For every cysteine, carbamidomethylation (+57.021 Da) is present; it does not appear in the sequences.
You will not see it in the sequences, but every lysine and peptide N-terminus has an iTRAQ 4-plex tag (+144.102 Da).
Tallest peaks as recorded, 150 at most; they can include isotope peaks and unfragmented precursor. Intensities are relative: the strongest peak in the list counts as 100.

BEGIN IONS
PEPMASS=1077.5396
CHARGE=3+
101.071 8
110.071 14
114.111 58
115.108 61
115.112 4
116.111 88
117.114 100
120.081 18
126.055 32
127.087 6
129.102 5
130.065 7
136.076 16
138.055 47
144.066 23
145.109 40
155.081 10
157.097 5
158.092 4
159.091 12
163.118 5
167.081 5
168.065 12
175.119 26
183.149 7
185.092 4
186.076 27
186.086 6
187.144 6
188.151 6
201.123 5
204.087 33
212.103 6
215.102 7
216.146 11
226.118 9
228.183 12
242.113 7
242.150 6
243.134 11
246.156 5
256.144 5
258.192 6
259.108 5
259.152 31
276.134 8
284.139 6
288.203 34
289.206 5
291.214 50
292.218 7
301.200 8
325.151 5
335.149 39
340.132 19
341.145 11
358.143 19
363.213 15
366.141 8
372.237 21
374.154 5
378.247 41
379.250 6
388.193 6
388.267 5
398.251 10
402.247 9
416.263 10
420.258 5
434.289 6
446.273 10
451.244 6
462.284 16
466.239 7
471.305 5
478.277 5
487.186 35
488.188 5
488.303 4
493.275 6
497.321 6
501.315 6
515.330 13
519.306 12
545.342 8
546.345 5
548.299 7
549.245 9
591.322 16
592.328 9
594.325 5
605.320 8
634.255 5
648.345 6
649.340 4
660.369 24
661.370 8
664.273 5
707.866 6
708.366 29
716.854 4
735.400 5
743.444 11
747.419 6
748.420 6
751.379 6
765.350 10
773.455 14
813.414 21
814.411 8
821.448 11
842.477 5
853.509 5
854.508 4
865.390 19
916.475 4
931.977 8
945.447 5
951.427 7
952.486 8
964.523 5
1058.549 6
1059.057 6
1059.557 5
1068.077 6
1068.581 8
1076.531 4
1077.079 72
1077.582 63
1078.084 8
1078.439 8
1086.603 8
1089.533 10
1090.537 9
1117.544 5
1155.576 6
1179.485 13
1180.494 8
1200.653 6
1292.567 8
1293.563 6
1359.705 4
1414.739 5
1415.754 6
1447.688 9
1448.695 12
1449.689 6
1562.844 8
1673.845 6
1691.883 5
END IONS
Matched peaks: 291.214 [y_1], 378.247 [y_2], 493.275 [y_3], 594.325 [y_4], 708.366 [y_6], 821.448 [y_7], 952.486 [y_8], 259.152 [b_1], 372.237 [b_2], 519.306 [b_3], 916.475 [b_6], 1414.739 [b_10], 707.866 [b_10^2+], 735.400 [b_5-H2O], 212.103 [internal PGG], 341.145 [internal PGGE], 101.071 [imm(Q)], 120.081 [imm(F)], 136.076 [imm(Y)], 145.109 [intact tag], 114.111 [reporter ion], 115.108 [reporter ion], 115.112 [reporter ion], 116.111 [reporter ion], 117.114 [reporter ion], 292.218 [y_1 isotope], 379.250 [y_2 isotope], 1415.754 [b_10 isotope]
Peptide call: NIFSFYLNRDPEGQPGGELMLGGTDSK
Confidence: probable
Modified residues: only the fixed ones | Precursor mass error: +0.4 ppm | Explained intensity: 34% | Measured neutral mass: 3229.597 Da | Stretches of unproven order: S4-Y6, L7-D10, P11-L19

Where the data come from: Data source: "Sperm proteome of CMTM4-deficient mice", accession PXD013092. Sample species: Mus musculus. Recorded for this sample: material: sperm; itraq mix: Cmtm4 knockout and wild type. Digestion of the proteins employed trypsin. MS/MS acquired on Q Exactive.